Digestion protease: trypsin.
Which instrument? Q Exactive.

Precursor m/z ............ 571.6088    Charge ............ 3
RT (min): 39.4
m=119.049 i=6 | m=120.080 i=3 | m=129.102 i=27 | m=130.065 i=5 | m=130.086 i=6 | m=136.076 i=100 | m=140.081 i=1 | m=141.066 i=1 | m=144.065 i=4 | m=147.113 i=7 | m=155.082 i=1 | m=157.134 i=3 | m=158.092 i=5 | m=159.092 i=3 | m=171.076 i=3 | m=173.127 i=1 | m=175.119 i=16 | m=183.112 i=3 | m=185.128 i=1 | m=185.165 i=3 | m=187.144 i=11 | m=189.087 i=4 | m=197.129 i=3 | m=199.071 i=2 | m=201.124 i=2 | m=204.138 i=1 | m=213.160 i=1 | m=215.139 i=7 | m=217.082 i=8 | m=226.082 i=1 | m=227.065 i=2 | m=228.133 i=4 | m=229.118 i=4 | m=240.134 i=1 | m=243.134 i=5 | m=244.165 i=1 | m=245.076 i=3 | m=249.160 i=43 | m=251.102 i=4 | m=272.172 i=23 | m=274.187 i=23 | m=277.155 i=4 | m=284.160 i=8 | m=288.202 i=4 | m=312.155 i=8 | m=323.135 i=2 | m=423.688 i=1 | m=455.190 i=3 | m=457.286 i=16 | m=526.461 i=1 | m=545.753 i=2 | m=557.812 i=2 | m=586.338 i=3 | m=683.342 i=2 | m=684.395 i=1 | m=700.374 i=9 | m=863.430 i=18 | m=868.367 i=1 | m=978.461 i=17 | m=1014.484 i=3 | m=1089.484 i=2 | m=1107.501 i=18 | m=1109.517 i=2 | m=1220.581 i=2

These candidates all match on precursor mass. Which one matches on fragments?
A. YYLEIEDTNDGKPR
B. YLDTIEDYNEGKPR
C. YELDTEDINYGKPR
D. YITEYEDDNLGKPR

Answer: B (YLDTIEDYNEGKPR).

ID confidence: high, 99%
Assignments:
imm. Y	136.076
y1-NH3	158.092
y1	175.119
internal TI-CO	187.144
internal DT-CO	189.087
internal TI-H2O	197.129
internal DT-H2O	199.071
internal LD-CO	201.124
internal TI	215.139
internal DT	217.082
internal ED-H2O	227.065
internal LD	229.118
internal IE	243.134
internal ED	245.076
a2	249.160
y2	272.172
b2	277.155
y4	457.286
y5	586.338
y6-NH3	683.342
y6	700.374
y7	863.430
y8	978.461
y9-H2O	1089.484
y9	1107.501
y10	1220.581